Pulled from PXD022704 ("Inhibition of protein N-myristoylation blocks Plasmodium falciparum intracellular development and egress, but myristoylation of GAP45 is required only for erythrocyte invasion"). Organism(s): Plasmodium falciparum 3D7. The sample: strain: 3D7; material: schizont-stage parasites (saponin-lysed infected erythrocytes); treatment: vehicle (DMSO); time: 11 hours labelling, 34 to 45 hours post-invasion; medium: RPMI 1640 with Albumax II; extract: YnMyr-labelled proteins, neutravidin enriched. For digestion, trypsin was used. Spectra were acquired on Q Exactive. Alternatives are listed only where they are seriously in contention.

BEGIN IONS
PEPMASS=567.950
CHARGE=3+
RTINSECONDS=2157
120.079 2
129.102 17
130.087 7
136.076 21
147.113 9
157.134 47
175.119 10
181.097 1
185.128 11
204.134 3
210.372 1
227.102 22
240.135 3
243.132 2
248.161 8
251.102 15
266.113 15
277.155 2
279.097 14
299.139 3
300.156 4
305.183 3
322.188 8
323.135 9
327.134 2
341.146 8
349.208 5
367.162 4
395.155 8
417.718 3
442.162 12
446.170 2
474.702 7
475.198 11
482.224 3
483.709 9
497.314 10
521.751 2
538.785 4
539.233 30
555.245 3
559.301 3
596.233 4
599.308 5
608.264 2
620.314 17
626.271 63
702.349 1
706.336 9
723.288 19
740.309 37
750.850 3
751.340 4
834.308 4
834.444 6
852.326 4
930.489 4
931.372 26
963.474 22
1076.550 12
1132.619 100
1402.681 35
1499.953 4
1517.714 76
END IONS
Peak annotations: 1517.714 -> y12; 157.134 -> a2; 1402.681 -> y11; 963.474 -> y8; 136.076 -> imm(Y); 620.314 -> y10^2; 129.102 -> y1-H2O; 251.102 -> DY-CO internal; 279.097 -> DY internal; 442.162 -> DYY internal; 1076.550 -> y9; 185.128 -> b2; 147.113 -> y1; 706.336 -> y6; 248.161 -> y2; 130.087 -> y1-NH3; 349.208 -> y3; 300.156 -> b3; 538.785 -> y9^2; 555.245 -> LDYY internal; 299.139 -> YY-CO internal; 750.850 -> y12-NH3^2; 417.718 -> y7^2; 327.134 -> YY internal; 277.155 -> YL internal; 243.132 -> LE internal
Best candidate: ALDYYLEKNNETTK [99%]
Modified residues: none; Formula: C75H116N18O27; Share of listed intensity explained: 44%; Bonds covered: 10 of 13; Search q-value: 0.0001; Protein match: Novel putative transporter 1, putative (PF3D7_0104800, Q8I291); Species: Plasmodium falciparum